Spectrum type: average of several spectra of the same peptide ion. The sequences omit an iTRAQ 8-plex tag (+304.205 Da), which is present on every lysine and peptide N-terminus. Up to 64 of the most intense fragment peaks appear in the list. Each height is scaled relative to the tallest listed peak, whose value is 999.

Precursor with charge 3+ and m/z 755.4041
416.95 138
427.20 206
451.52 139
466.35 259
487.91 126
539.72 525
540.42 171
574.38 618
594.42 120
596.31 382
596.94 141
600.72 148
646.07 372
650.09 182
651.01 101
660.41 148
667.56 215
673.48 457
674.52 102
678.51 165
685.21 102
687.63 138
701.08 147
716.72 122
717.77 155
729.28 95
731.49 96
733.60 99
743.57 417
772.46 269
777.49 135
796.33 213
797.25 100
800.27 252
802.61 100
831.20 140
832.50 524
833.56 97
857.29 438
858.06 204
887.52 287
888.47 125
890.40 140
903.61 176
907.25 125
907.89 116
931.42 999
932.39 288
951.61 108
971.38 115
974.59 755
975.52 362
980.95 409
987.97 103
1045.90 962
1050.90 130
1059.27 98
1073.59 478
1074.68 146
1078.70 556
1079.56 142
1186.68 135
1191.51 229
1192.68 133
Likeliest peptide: GANIGDVFLVSDVVFHDR 0.99
Intensity explained: 56%
Protein match: 5'-methylthioadenosine nucleosidase (MTN1, Q9T0I8)
Protein positions: 124-141
Protein's organism: Arabidopsis thaliana
Fragment matches:
416.95 138 "unknown"
427.20 206 "y3+"
451.52 139 "unknown"
466.35 259 "unknown"
487.91 126 "y8++"
539.72 525 "unknown"
540.42 171 "unknown"
574.38 618 "y4+"
594.42 120 "unknown"
596.31 382 "b9++"
596.94 141 "unknown"
600.72 148 "unknown"
646.07 372 "b10++"
650.09 182 "unknown"
651.01 101 "unknown"
660.41 148 "b4+"
667.56 215 "y11++"
673.48 457 "y5+"
674.52 102 "y5+ isotope"
678.51 165 "unknown"
685.21 102 "unknown"
687.63 138 "unknown"
701.08 147 "unknown"
716.72 122 "unknown"
717.77 155 "unknown"
729.28 95 "unknown"
731.49 96 "unknown"
733.60 99 "unknown"
743.57 417 "unknown"
772.46 269 "y6+"
777.49 135 "unknown"
796.33 213 "unknown"
797.25 100 "unknown"
800.27 252 "unknown"
802.61 100 "unknown"
831.20 140 "unknown"
832.50 524 "b6+"
833.56 97 "b6+ isotope"
857.29 438 "unknown"
858.06 204 "unknown"
887.52 287 "y7+"
888.47 125 "y7+ isotope"
890.40 140 "unknown"
903.61 176 "unknown"
907.25 125 "unknown"
907.89 116 "unknown"
931.42 999 "b7+"
932.39 288 "b7+ isotope"
951.61 108 "unknown"
971.38 115 "unknown"
974.59 755 "y8+"
975.52 362 "y8+ isotope"
980.95 409 "unknown"
987.97 103 "unknown"
1045.90 962 "b17++"
1050.90 130 "unknown"
1059.27 98 "unknown"
1073.59 478 "y9+"
1074.68 146 "y9+ isotope"
1078.70 556 "b8+"
1079.56 142 "b8+ isotope"
1186.68 135 "y10+"
1191.51 229 "unknown"
1192.68 133 "unknown"

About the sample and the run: This sample is of Arabidopsis thaliana origin. Acquired with CID fragmentation. Fragment masses are of low resolution, good to about 0.5 m/z.